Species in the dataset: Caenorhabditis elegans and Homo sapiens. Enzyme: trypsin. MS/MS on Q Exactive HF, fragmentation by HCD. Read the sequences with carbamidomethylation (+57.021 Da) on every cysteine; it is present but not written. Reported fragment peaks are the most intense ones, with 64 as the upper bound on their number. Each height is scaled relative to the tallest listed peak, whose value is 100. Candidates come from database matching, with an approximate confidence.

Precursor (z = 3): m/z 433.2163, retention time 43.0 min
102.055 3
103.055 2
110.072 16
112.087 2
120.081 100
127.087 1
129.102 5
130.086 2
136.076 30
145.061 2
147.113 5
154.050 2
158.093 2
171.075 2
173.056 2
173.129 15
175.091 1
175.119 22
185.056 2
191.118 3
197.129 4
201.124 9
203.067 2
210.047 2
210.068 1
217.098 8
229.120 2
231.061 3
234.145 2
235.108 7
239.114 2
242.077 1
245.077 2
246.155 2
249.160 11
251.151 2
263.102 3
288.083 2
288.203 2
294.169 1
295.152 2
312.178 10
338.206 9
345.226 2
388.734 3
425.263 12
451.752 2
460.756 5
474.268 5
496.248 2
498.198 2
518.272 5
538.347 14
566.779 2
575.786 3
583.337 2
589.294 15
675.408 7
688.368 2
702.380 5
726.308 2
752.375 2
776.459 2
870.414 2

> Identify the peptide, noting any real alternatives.
1. FDDGSTHLIHR | high

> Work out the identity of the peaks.
120.081 (F immonium), 175.119 (y1+), 110.072 (H immonium), 538.347 (y4+), 425.263 (y3+), 312.178 (y2+), 338.206 (y5++), 235.108 (a2+), 675.408 (y5+), 460.756 (y8++), 518.272 (y9++), 575.786 (y10++), 231.061 (internal DD), 263.102 (b2+), 388.734 (y6++), 451.752 (y8-H2O++), 158.093 (y1-NH3+), 776.459 (y6+), 288.083 (internal DDG), 203.067 (internal DD-CO), 251.151 (internal HL), 295.152 (y2-NH3+), 566.779 (y10-H2O++), 145.061 (internal GS), 173.056 (internal DG), 239.114 (internal TH), 112.087 (R-NH3 immonium), 294.169 (y2-H2O+)

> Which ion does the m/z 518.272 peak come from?
m/z 518.272 is assigned as y9++, that is, the last 9 residues (DGSTHLIHR), charge 2+.

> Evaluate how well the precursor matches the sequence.
We calculate m/z 433.2143, so the error is +4.6 ppm.

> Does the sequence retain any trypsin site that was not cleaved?
No, none.

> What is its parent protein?
Nicotinic receptor-associated protein 1 (nra-1, Q9XUB9, Caenorhabditis elegans), residues 204 to 214.